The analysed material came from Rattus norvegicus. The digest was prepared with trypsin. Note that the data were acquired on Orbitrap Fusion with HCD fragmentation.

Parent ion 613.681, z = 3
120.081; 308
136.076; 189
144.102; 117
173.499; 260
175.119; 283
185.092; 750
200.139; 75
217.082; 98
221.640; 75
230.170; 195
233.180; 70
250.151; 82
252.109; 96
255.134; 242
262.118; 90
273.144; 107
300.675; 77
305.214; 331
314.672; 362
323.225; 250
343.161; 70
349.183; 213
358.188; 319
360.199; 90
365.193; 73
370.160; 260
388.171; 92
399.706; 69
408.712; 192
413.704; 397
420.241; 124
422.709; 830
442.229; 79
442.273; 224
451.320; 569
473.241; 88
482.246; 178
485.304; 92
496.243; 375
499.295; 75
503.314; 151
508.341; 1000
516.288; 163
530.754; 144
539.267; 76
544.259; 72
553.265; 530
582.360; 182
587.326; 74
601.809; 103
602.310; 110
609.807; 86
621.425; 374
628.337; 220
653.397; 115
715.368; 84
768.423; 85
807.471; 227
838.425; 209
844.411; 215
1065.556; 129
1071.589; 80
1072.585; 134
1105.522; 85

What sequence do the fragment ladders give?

The 3+ precursor ion, m/z 613.681, has neutral mass 1838.021 Da.

Beginning at water plus a proton (19.018), read the y ions from the C-terminus:
y1 451.320: +432.302 = K(+304.21)
y2 508.341: +57.021 = G
y3 621.425: +113.084 = L/I
From the final y ion to the whole peptide (MH+): 1217.60 = a gap that this step does not resolve

b ladder as read from the N-terminus, with a proton (1.007) as the base:
b1 442.273: +441.266 = H with the terminal +304.21
b2 499.295: +57.022 = G
b3 628.337: +129.042 = E
b4 715.368: +87.031 = S
b5 844.411: +129.043 = E
b7 1105.522: +261.111 = a gap that may be F + N (this step gives no order)

From b 1105.522, y 621.425 and the neutral mass: 113.09 = L/I

Together the steps give (+304.21)-HGESE[261.111]LLGK(+304.21), with each open stretch written as its mass. Read L as L or I.

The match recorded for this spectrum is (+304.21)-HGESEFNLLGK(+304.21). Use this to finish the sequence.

Gap 261.111 -> FN (261.111)
Its calculated mass is 1838.018 Da, and the precursor gives 1838.021.

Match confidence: confident
Annotated peaks: 451.32 (y1), 508.34 (y2), 621.43 (y3), 442.27 (b1), 221.64 (b1++), 499.30 (b2), 250.15 (b2++), 628.34 (b3), 314.67 (b3++), 715.37 (b4), 358.19 (b4++), 844.41 (b5), 422.71 (b5++), 496.24 (b6++), 1105.52 (b7), 553.27 (b7++), 609.81 (b8++), 349.18 (b4-H2O++), 413.70 (b5-H2O++), 544.26 (b7-H2O++), 217.08 (int ES), 262.12 (int FN), 120.08 (Imm-F), 305.21 (whole tag)